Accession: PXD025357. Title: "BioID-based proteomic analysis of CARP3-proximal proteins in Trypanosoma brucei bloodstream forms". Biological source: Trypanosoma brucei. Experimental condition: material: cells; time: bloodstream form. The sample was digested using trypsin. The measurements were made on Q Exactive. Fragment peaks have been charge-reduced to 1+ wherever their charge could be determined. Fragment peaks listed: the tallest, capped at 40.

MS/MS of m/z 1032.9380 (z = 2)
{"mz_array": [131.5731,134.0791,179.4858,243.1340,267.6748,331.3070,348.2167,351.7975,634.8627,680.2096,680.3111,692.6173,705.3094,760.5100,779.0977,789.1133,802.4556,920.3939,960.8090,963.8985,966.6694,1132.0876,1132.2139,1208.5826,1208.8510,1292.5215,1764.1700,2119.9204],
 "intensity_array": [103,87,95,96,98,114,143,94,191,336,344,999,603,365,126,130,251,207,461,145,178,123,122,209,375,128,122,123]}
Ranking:
#1 LEAAEQMDEQSQSEGGEAR	60%
Precursor neutral mass: 2063.861 Da
Peak annotations:
  243.1340 b2
  705.3094 y7
  920.3939 y9
  1292.5215 y12